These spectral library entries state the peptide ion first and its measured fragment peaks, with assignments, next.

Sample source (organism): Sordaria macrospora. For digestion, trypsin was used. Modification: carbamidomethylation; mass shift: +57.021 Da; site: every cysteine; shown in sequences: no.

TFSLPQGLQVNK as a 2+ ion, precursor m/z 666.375
101.071/0.024 [immonium Q]
120.081/0.078 [immonium F]
173.129/0.115 [int. SL-CO]
183.113/0.036 [int. SL-H2O]
201.124/0.064 [int. SL]
221.129/0.544 [a2]
226.119/0.052 [int. PQ]
232.141/0.064
249.124/0.325 [b2]
257.198/0.066
261.156/0.060 [y2]
266.151/0.097
283.141/0.037 [int. PQG]
284.161/0.235
299.172/0.031 [int. QGL]
302.171/0.032
318.145/0.482 [b3-H2O]
336.155/0.196 [b3]
360.226/0.028 [y3]
383.228/0.048
396.224/0.045 [int. LPQG]
403.235/0.066
431.231/0.060 [b4-H2O]
442.254/0.190 [y8++]
466.235/0.064
488.286/0.065 [y4]
524.286/0.085 [int. PQGLQ]
623.351/0.115 [int. PQGLQV]
658.388/0.131 [y6]
733.362/0.033
737.397/0.023
786.444/0.032 [y7]
834.405/0.033
865.483/0.039
866.470/0.067 [y8-NH3]
883.500/1.000 [y8]
931.463/0.707
996.572/0.061
1083.610/0.227 [y10]
1131.580/0.072
Chance of being right: 90%